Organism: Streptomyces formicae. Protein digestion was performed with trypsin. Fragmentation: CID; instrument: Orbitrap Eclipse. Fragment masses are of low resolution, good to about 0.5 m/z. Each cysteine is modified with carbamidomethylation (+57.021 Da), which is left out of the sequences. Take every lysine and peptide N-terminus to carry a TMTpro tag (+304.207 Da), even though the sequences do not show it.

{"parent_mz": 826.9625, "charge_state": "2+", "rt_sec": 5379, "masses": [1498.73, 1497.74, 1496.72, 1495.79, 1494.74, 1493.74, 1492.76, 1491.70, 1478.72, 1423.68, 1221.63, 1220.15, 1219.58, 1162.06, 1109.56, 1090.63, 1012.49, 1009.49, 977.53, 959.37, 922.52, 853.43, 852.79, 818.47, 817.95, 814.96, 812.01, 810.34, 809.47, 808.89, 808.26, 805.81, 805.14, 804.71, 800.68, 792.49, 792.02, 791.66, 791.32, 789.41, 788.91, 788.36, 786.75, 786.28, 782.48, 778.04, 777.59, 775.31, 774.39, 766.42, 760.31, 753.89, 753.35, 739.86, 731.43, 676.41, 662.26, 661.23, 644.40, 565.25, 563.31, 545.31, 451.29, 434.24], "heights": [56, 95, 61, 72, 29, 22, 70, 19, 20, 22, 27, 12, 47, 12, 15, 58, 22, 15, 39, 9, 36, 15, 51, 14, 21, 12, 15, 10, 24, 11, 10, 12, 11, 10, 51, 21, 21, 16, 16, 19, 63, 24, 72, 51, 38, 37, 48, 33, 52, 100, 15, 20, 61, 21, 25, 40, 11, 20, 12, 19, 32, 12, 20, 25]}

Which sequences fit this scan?
EELFVSVLQER
Confidence: almost certain

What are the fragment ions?
644.40 y5, 731.43 y6 +S, 977.53 y8 +FV, 1090.63 y9 +L, 1219.58 y10 +E, 434.24 b1 +E, 563.31 b2 +E, 676.41 b3 +L, 922.52 b5 +FV, 1009.49 b6 +S, 1221.63 b8 +VL, 1478.72 b10 +QE, 545.31 y4 or b2-H2O, 817.95 parent-H2O^2+

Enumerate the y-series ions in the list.
y5, y6, y8, y9 and y10.

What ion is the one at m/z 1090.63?
m/z 1090.63, ion y9, the last 9 residues (LFVSVLQER), charge 1+.